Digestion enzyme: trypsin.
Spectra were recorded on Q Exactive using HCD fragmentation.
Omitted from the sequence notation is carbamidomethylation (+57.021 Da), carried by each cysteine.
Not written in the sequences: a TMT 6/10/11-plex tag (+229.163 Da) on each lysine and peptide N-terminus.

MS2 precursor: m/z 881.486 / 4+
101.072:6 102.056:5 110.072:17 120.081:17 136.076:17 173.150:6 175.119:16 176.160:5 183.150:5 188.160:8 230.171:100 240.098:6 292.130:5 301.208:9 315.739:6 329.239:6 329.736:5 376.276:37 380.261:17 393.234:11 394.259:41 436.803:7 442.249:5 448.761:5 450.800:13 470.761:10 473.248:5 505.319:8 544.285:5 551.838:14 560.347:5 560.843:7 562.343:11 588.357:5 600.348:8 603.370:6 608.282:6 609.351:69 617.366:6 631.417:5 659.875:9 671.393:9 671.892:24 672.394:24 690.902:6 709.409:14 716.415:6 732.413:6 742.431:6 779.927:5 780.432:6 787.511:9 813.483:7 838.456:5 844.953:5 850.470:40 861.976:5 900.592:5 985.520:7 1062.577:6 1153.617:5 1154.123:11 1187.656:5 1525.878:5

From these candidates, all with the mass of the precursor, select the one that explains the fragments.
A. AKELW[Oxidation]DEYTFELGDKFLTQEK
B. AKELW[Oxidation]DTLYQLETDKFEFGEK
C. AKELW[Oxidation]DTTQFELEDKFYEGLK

Choose B, AKELW[Oxidation]DTLYQLETDKFEFGEK. Number of matched b and y ions: 11 for A, 20 for B and 11 for C.

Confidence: 90%
Identified fragments:
m/z 101.072: Q immonium
m/z 102.056: E immonium
m/z 120.081: F immonium
m/z 136.076: Y immonium
m/z 230.171: cleaved tag
m/z 292.130: YQ internal
m/z 301.208: b1
m/z 329.736: b2++
m/z 376.276: y1
m/z 394.259: b3++
m/z 450.800: b4++
m/z 505.319: y2
m/z 551.838: b5++
m/z 562.343: y3
m/z 600.348: b6-H2O++
m/z 609.351: b6++
m/z 659.875: b7++
m/z 671.892: y7++
m/z 672.394: y7++ iso1
m/z 709.409: y4
m/z 716.415: b8++
m/z 779.927: y9++
m/z 780.432: y9++ iso1
m/z 787.511: b3
m/z 838.456: y5
m/z 861.976: b10++
m/z 900.592: b4
m/z 985.520: y6
m/z 1153.617: y15++
m/z 1154.123: y15++ iso1